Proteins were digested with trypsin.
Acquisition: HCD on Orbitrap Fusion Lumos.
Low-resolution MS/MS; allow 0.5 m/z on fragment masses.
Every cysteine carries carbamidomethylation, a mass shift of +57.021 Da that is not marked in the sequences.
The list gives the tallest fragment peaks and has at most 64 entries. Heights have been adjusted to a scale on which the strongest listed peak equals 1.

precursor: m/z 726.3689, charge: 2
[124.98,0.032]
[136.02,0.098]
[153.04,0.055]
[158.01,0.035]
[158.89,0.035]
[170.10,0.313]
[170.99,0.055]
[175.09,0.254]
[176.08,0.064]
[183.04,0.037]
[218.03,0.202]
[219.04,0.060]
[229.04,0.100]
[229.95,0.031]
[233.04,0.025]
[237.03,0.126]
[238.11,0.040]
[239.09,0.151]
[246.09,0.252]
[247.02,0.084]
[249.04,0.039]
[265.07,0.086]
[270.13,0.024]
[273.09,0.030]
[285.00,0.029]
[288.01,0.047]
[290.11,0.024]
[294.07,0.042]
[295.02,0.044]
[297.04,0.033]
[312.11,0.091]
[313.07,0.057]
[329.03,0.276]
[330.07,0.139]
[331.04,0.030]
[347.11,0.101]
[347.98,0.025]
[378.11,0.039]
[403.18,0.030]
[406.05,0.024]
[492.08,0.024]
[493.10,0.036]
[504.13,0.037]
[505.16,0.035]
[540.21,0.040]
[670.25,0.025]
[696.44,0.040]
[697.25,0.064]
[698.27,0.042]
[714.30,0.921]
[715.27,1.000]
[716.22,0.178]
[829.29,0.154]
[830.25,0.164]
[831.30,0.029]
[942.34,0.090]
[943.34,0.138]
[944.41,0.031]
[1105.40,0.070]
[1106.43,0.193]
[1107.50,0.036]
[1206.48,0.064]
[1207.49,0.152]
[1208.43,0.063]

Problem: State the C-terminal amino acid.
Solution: It is arginine (R).

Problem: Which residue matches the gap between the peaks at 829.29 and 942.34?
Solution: The difference is 113.05, which corresponds to leucine or isoleucine (L/I), residue mass 113.08.

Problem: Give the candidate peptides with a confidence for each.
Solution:
#1 NMTYIDPLTLDR	0.99

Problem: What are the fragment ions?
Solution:
| m/z | ion |
|---|---|
| 136.02 | Y immonium |
| 158.01 | y1-17 |
| 175.09 | y1 |
| 218.03 | a2 |
| 229.04 | b2-17 |
| 246.09 | b2 |
| 273.09 | y2-17 |
| 290.11 | y2 |
| 329.03 | b3-18 |
| 347.11 | b3 |
| 403.18 | y3 |
| 492.08 | b4-18 |
| 493.10 | b4-17 |
| 504.13 | y4 |
| 697.25 | y6-17 |
| 714.30 | y6 |
| 829.29 | y7 |
| 942.34 | y8 |
| 1105.40 | y9 |
| 1206.48 | y10 |

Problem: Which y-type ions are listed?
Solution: y1, y2, y3, y4, y6, y7, y8, y9 and y10.

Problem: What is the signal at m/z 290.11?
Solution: The ion y2 accounts for m/z 290.11: the last 2 residues (DR), charge 1+.